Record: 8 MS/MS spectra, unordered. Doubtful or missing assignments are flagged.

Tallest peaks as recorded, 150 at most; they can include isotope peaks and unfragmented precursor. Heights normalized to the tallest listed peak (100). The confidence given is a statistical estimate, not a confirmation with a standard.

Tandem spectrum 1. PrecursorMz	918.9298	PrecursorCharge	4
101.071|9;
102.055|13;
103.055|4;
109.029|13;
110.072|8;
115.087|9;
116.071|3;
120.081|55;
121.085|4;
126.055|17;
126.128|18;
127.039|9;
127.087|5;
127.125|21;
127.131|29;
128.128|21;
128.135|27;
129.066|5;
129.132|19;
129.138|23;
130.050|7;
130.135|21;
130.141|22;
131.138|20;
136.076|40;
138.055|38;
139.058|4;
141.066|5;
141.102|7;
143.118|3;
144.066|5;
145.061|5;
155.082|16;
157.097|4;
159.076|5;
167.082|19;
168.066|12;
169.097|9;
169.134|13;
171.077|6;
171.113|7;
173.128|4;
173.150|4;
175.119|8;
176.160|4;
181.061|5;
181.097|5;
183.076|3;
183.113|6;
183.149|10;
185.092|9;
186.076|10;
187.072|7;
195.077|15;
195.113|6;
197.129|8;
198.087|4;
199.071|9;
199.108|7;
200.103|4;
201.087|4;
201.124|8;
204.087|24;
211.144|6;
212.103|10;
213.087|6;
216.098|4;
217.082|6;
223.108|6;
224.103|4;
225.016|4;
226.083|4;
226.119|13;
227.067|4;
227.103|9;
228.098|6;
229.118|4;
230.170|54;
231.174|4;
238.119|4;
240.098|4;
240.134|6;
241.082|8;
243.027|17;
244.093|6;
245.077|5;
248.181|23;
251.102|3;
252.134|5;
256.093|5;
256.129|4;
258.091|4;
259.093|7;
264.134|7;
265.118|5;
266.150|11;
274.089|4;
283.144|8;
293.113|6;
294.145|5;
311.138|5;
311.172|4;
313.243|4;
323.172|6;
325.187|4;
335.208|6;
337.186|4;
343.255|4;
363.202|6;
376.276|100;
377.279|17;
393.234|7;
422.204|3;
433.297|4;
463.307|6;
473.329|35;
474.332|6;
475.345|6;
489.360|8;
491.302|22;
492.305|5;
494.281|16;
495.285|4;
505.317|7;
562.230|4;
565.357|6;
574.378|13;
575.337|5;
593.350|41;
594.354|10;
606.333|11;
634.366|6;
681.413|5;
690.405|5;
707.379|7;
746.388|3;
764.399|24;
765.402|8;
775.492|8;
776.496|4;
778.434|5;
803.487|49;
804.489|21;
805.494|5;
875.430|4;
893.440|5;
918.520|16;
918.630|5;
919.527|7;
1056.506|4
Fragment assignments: no assignments
Proposed peptides: no confident match

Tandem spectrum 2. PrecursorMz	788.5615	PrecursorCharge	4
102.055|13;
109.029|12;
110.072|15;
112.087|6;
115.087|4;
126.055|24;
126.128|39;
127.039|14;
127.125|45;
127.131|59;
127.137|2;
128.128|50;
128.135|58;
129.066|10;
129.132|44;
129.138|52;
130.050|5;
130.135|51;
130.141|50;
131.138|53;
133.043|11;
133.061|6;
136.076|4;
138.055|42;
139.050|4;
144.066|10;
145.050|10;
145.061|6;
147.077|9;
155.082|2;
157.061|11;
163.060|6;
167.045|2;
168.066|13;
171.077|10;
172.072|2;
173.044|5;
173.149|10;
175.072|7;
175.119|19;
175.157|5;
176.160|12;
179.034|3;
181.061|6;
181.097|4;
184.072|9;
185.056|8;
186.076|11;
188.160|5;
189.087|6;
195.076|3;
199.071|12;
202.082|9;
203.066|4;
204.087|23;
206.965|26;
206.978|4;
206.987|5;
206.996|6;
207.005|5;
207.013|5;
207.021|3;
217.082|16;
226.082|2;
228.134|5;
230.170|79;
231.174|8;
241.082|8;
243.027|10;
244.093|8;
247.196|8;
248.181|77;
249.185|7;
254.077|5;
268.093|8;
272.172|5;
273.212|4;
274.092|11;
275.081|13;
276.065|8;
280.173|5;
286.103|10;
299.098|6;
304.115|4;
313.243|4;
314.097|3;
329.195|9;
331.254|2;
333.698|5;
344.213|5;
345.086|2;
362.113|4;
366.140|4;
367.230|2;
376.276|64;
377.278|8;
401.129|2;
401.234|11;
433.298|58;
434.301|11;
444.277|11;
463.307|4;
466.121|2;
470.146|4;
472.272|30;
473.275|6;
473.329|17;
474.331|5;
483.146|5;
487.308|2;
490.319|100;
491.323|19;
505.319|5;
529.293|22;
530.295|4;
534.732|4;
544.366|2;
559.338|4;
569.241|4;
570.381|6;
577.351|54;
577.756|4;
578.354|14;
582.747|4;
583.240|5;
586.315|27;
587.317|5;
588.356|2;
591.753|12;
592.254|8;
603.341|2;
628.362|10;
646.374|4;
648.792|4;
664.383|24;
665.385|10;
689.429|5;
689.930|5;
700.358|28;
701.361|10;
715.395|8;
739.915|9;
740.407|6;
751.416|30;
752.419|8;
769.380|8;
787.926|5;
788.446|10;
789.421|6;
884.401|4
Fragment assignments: no assignments
Proposed peptides: not identified

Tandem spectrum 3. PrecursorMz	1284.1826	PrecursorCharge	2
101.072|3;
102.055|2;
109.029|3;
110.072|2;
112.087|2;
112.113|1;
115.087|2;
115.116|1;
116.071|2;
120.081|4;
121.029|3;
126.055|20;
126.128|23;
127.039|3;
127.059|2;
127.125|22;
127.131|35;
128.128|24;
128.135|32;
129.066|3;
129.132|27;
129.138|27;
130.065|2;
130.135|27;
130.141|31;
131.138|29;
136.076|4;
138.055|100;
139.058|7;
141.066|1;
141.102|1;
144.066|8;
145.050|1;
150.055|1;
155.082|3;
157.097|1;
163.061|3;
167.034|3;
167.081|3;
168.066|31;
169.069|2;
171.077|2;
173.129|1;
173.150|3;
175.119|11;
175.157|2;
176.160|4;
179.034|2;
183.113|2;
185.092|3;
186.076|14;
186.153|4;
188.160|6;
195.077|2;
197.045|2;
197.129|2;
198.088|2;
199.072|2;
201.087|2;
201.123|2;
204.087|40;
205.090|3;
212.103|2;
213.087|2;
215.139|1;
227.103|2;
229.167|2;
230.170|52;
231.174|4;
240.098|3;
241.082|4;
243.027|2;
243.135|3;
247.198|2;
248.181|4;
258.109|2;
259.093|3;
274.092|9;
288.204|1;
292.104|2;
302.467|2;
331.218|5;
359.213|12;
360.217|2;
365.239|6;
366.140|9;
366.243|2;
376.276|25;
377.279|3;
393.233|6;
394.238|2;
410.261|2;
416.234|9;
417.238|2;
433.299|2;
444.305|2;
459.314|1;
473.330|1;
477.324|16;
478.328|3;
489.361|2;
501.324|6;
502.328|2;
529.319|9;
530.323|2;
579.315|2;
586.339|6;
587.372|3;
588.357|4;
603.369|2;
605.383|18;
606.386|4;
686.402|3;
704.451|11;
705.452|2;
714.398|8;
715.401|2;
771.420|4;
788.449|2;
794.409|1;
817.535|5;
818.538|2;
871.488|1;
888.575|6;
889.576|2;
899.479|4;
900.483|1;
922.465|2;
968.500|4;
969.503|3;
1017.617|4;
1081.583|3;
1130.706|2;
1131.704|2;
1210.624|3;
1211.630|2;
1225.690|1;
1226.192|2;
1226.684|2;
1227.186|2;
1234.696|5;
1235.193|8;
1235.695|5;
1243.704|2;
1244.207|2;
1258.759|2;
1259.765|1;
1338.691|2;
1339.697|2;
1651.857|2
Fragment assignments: 230.170 = tag ion; 127.131 = tag reporter; 128.135 = tag reporter; 130.141 = tag reporter; 131.138 = tag reporter; 129.138 = tag reporter; 130.135 = tag reporter; 129.132 = tag reporter; 376.276 = y1+; 128.128 = tag reporter; 126.128 = tag reporter; 127.125 = tag reporter; 605.383 = y3+; 477.324 = y2+; 359.213 = b1+; 704.451 = y4+; 529.319 = b3+; 416.234 = b2+; 714.398 = b5+; 1235.193 = precursor-H3PO4++ isotope; 586.339 = b4+; 501.324 = a3+; 888.575 = y6+; 331.218 = a1+; 817.535 = y5+; 1235.695 = precursor-H3PO4++ 2nd isotope; 1234.696 = precursor-H3PO4++; 606.386 = y3+ isotope; 588.357 = y3-NH3+; 968.500 = b8-H3PO4+; 231.174 = tag ion isotope; 899.479 = b7+; 771.420 = b6+; 1017.617 = y7+; 377.279 = y1+ isotope; 101.072 = immonium Q; 1081.583 = b9-H3PO4+; 686.402 = a5+; 1210.624 = b10-H3PO4+; 478.328 = y2+ isotope; 587.372 = y3-H2O+; 969.503 = b8-H3PO4+ isotope; 818.538 = y5+ isotope; 705.452 = y4+ isotope; 889.576 = y6+ isotope; 715.401 = b5+ isotope; 1258.759 = y9+; 1130.706 = y8+; 530.323 = b3+ isotope; 1211.630 = b10-H3PO4+ isotope; 102.055 = immonium E; 1338.691 = b11-H3PO4+; 1339.697 = b11-H3PO4+ isotope; 360.217 = b1+ isotope; 502.328 = a3+ isotope; 1131.704 = y8+ isotope; 1651.857 = b14-H3PO4+; 417.238 = b2+ isotope; 871.488 = a7+; 900.483 = b7+ isotope; 459.314 = y2-H2O+; 1259.765 = y9+ isotope
Proposed peptides:
- [+229.1629]-EGLGQGQS[+79.9663]LEQLEALVQTK[+229.1629] via the M+1 peak 99%
Calculated monoisotopic mass: 2565.3457 Da
Organism: Homo sapiens

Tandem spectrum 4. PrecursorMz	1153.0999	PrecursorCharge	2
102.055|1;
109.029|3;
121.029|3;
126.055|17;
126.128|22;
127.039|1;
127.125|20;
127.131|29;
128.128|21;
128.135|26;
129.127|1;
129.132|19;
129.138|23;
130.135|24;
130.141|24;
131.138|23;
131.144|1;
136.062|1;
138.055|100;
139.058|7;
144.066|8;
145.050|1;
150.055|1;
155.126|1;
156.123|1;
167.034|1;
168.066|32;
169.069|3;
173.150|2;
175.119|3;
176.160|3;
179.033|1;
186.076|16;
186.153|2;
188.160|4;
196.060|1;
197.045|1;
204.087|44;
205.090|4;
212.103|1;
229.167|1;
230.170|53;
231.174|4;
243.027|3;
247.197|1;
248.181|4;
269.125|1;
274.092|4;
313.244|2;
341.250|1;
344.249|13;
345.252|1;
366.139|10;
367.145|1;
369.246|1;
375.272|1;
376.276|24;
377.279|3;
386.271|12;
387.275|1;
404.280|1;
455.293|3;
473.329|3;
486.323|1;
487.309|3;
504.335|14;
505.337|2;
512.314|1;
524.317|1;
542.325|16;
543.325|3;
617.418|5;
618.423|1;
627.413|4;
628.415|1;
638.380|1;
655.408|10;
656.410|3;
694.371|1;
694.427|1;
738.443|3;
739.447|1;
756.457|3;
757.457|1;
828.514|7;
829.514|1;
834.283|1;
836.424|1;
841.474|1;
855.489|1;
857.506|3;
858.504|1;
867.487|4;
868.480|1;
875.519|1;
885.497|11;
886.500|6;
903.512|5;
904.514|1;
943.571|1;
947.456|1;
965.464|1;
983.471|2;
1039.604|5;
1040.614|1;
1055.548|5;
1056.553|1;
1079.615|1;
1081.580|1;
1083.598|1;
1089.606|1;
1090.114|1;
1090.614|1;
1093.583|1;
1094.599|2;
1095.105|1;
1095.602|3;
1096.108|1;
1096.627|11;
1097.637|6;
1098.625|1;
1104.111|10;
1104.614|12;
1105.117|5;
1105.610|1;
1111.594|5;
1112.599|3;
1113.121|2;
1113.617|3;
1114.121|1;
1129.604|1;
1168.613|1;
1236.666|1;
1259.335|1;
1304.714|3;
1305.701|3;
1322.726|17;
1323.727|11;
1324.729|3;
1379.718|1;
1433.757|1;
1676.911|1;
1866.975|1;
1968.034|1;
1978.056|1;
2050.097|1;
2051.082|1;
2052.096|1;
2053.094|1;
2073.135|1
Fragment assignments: 230.170 = tag ion; 127.131 = tag reporter; 128.135 = tag reporter; 130.141 = tag reporter; 130.135 = tag reporter; 376.276 = y1+; 129.138 = tag reporter; 131.138 = tag reporter; 126.128 = tag reporter; 128.128 = tag reporter; 127.125 = tag reporter; 129.132 = tag reporter; 1322.726 = y11+; 542.325 = b3-H3PO4+; 504.335 = y2+; 1104.614 = precursor-H3PO4++ isotope; 386.271 = b1+; 1096.627 = y9+; 885.497 = b6-H3PO4+; 1323.727 = y11+ isotope; 655.408 = b4-H3PO4+; 1104.111 = precursor-H3PO4++; 828.514 = y5+; 1097.637 = y9+ isotope; 886.500 = b6-H3PO4+ isotope; 1105.117 = precursor-H3PO4++ 2nd isotope; 1111.594 = b8-H3PO4+; 1039.604 = y8+; 617.418 = y3+; 231.174 = tag ion isotope; 377.279 = y1+ isotope; 1113.617 = b8-H3PO4+ 2nd isotope; 543.325 = b3-H3PO4+ isotope; 1324.729 = y11+ 2nd isotope; 656.410 = b4-H3PO4+ isotope; 1305.701 = y11-NH3+; 1112.599 = b8-H3PO4+ isotope; 756.457 = b5-H3PO4+; 455.293 = b2-H3PO4+; 1304.714 = y11-H2O+; 487.309 = y2-NH3+; 505.337 = y2+ isotope; 983.471 = b6+; 486.323 = y2-H2O+; 836.424 = b5-H2O+; 1040.614 = y8+ isotope; 387.275 = b1+ isotope; 1379.718 = b12-H3PO4+; 829.514 = y5+ isotope; 1168.613 = b9-H3PO4+; 1105.610 = precursor-H3PO4++ 3rd isotope; 212.103 = int(GPG); 1098.625 = y9+ 2nd isotope; 131.144 = tag reporter; 1433.757 = y12-H2O+; 965.464 = b16++; 757.457 = b5-H3PO4+ isotope; 618.423 = y3+ isotope; 129.127 = tag reporter; 102.055 = immonium E; 269.125 = int(GPN)
Proposed peptides:
- [+229.1629]-RS[+79.9663]SITEPEGPGGPNIQK[+229.1629] 55%
- [+229.1629]-RSS[+79.9663]ITEPEGPGGPNIQK[+229.1629] 40%
Organism: Homo sapiens

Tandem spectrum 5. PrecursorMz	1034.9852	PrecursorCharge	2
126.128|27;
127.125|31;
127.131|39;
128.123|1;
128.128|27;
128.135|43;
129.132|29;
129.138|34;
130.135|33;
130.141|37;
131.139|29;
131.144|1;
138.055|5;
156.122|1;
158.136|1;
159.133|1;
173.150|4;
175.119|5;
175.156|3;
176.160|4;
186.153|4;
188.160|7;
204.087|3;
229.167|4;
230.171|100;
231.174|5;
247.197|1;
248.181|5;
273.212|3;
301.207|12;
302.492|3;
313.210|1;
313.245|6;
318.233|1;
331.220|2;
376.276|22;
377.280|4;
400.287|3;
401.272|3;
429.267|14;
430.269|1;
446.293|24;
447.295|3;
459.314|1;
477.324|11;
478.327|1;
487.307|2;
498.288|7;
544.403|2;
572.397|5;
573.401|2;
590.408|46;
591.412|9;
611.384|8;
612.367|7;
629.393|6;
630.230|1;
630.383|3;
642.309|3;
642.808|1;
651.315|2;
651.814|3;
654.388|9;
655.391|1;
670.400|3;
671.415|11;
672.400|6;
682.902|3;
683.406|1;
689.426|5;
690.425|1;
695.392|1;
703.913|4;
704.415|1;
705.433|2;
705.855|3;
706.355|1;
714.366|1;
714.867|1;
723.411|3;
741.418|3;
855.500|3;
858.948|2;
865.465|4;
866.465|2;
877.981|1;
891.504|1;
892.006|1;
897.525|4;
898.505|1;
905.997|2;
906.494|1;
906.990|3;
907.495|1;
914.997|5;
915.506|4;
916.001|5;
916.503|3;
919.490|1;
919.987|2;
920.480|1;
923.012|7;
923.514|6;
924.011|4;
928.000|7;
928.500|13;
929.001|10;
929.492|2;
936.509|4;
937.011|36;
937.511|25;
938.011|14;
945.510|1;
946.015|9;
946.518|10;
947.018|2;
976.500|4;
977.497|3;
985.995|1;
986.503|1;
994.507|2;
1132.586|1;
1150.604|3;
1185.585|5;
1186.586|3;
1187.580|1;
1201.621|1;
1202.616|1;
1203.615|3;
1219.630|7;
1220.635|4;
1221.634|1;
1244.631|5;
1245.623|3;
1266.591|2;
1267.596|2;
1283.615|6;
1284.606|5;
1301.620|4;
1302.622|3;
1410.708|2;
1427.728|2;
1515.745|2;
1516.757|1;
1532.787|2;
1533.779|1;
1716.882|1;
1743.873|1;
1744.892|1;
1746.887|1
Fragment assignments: 230.171 = tag ion; 590.408 = y3+; 128.135 = tag reporter; 127.131 = tag reporter; 130.141 = tag reporter; 129.138 = tag reporter; 130.135 = tag reporter; 127.125 = tag reporter; 131.139 = tag reporter; 129.132 = tag reporter; 126.128 = tag reporter; 128.128 = tag reporter; 376.276 = y1+; 429.267 = b2+; 301.207 = b1+; 477.324 = y2+; 591.412 = y3+ isotope; 654.388 = b4-H3PO4+; 1219.630 = y8-H3PO4+; 498.288 = b3-H3PO4+; 572.397 = y3-H2O+; 231.174 = tag ion isotope; 1220.635 = y8-H3PO4+ isotope; 377.280 = y1+ isotope; 865.465 = y5+; 976.500 = y6-H2O+; 977.497 = y6-H2O+ isotope; 1150.604 = y7+; 273.212 = a1+; 401.272 = a2+; 705.433 = y4+; 866.465 = y5+ isotope; 573.401 = y3-H2O+ isotope; 994.507 = y6+; 131.144 = tag reporter; 459.314 = y2-H2O+; 430.269 = b2+ isotope; 478.327 = y2+ isotope; 655.391 = b4-H3PO4+ isotope; 1221.634 = y8-H3PO4+ 2nd isotope; 128.123 = tag reporter; 986.503 = precursor-H3PO4++ isotope; 985.995 = precursor-H3PO4++
Proposed peptides:
- [+229.1629]-AQS[+79.9663]RS[+79.9663]REC[+57.0215]DITK[+229.1629] 99%
Calculated monoisotopic mass: 2067.9580 Da
Organism: Homo sapiens

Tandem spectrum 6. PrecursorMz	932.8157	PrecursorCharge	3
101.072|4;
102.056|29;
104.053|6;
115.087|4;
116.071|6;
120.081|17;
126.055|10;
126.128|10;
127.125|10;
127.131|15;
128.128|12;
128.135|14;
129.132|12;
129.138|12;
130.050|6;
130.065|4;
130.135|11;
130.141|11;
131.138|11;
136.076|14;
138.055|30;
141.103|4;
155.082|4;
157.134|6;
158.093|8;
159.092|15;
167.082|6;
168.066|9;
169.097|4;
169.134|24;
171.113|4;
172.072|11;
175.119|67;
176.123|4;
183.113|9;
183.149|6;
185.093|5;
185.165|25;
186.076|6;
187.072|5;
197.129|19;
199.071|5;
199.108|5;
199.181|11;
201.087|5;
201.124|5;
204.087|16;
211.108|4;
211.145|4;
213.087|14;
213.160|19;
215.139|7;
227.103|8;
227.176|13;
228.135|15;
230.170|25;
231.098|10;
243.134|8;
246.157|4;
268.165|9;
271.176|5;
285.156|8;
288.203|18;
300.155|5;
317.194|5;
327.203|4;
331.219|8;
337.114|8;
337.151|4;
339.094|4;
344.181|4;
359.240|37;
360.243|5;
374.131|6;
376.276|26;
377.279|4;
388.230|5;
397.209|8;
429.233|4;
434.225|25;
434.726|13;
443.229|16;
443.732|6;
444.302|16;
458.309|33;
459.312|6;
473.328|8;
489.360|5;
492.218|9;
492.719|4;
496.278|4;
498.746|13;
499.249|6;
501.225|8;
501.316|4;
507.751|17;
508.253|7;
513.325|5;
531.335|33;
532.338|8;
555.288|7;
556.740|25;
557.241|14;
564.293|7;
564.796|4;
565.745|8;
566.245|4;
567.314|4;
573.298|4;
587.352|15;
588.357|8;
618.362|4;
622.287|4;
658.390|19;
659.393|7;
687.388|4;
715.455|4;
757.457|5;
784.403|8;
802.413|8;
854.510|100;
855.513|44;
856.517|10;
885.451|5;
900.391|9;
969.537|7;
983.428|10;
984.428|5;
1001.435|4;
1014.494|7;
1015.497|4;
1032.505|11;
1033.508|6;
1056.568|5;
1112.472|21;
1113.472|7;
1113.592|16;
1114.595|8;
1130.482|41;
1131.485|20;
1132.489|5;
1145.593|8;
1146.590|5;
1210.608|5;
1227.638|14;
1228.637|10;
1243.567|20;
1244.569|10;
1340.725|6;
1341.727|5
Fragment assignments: no assignments
Proposed peptides: no reliable match

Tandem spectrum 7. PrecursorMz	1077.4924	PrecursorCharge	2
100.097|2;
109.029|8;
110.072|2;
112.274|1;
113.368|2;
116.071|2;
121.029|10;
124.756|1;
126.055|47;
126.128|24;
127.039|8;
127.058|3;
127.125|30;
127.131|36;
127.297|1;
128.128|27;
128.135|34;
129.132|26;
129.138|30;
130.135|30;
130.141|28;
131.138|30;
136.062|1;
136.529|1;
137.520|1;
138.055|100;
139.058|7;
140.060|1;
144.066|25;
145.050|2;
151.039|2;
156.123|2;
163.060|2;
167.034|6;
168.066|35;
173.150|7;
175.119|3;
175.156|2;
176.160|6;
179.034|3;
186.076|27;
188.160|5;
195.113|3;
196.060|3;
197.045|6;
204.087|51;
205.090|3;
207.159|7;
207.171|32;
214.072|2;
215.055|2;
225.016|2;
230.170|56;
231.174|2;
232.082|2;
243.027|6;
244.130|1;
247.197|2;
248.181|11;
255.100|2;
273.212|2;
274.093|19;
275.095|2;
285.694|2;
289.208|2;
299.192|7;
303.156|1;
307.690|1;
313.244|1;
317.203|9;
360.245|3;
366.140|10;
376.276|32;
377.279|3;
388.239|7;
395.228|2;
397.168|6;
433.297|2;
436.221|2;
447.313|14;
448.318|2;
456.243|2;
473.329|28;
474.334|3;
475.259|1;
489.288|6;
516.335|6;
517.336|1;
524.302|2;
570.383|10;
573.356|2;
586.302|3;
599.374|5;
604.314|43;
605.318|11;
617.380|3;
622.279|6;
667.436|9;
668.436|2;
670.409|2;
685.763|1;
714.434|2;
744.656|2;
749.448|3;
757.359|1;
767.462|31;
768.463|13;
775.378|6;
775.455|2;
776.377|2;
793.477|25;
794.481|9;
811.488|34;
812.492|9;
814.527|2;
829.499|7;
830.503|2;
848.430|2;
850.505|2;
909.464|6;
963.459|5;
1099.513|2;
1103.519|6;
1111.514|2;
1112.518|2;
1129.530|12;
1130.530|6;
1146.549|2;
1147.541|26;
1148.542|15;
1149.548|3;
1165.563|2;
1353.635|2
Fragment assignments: 230.170 = tag ion; 604.314 = b4+; 127.131 = tag reporter; 128.135 = tag reporter; 811.488 = y6-H3PO4+; 376.276 = y1+; 130.135 = tag reporter; 131.138 = tag reporter; 127.125 = tag reporter; 129.138 = tag reporter; 130.141 = tag reporter; 128.128 = tag reporter; 129.132 = tag reporter; 1147.541 = b10-H3PO4+; 126.128 = tag reporter; 1148.542 = b10-H3PO4+ isotope; 447.313 = y2+; 605.318 = b4+ isotope; 317.203 = b1+; 812.492 = y6-H3PO4+ isotope; 388.239 = b2+; 909.464 = y6+; 489.288 = b3+; 775.378 = b6+; 516.335 = y3-H3PO4+; 963.459 = b8+; 617.380 = y4-H3PO4+; 1149.548 = b10-H3PO4+ 2nd isotope; 360.245 = a2+; 377.279 = y1+ isotope; 586.302 = b4-H2O+; 289.208 = a1+; 231.174 = tag ion isotope; 776.377 = b6+ isotope; 714.434 = y5-H3PO4+; 448.318 = y2+ isotope; 517.336 = y3-H3PO4+ isotope
Proposed peptides:
- [+229.1629]-SATDGNTSTT[+79.9663]PPTS[+79.9663]AK[+229.1629] 75%
- [+229.1629]-SATDGNTST[+79.9663]TPPTS[+79.9663]AK[+229.1629] 10%
- [+229.1629]-SATDGNTSTT[+79.9663]PPT[+79.9663]SAK[+229.1629] 5%
- [+229.1629]-SATDGNTS[+79.9663]TTPPTS[+79.9663]AK[+229.1629] 5%
Organism: Homo sapiens

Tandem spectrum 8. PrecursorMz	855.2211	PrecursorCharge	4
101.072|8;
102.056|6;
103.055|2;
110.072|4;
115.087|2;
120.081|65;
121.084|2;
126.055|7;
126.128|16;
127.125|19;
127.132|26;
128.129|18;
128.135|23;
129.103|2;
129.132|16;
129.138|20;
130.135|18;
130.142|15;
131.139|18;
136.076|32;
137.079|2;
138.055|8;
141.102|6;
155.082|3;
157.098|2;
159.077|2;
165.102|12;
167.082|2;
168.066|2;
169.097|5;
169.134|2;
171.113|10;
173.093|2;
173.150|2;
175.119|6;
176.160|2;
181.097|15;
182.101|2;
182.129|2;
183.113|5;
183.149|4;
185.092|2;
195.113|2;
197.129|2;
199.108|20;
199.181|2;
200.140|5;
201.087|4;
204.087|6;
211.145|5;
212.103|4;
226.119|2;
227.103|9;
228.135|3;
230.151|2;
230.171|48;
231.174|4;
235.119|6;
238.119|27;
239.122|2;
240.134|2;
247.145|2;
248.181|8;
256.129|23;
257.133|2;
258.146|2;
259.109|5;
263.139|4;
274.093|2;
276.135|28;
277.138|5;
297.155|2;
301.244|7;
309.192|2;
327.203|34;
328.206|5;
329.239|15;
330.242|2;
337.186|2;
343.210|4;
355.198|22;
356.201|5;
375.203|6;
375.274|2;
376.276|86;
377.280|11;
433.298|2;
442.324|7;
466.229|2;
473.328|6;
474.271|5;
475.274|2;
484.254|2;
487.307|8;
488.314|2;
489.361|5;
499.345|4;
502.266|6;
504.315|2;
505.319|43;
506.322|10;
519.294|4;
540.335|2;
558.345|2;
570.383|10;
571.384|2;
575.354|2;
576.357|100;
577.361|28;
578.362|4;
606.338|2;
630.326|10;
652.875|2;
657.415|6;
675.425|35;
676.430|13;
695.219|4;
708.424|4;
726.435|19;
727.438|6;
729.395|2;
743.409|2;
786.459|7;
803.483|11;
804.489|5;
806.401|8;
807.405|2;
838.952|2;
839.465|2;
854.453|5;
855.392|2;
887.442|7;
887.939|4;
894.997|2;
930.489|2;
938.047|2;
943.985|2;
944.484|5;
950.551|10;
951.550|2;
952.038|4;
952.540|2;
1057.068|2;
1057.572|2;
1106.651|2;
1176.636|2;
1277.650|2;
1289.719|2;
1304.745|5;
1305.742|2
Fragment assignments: no assignments
Proposed peptides: unknown

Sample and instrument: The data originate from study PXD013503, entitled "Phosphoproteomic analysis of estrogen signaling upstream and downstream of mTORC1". Source species: Homo sapiens. Run on Q Exactive.